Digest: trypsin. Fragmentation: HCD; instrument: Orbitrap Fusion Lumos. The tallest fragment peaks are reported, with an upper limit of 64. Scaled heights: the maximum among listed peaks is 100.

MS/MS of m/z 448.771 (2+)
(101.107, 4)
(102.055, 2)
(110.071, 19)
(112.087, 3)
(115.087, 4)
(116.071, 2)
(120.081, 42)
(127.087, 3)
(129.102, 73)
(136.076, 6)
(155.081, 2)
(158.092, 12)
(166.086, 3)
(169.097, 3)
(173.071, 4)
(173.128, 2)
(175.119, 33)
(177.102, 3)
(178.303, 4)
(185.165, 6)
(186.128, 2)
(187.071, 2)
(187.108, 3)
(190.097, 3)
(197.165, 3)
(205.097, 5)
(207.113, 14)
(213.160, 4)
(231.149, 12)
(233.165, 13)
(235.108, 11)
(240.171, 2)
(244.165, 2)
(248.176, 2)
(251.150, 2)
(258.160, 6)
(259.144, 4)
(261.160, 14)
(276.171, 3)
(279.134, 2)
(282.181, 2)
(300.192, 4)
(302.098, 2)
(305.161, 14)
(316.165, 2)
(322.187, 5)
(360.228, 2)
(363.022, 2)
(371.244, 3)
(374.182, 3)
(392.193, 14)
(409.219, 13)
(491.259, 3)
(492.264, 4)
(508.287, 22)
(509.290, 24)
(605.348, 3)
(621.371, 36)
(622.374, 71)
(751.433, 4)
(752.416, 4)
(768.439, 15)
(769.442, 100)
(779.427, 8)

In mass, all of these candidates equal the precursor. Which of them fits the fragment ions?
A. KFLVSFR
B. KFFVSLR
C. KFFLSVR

KFLVSFR, labeled A.

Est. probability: 0.99
Interpreted peaks: a1+ at 101.107; Imm-R-NH3 at 112.087; Imm-F at 120.081; y1-NH3+ at 158.092; y1+ at 175.119; a2+ at 248.176; b2-H2O+ at 258.160; b2-NH3+ at 259.144; b2+ at 276.171; internal LVS-H2O at 282.181; internal LVS at 300.192; y2-NH3+ at 305.161; y2+ at 322.187; internal FLV at 360.228; b3-H2O+ at 371.244; y3-NH3+ at 392.193; y3+ at 409.219; y4-NH3+ at 491.259; y4+ at 508.287; y5+ at 621.371; y6+ at 768.439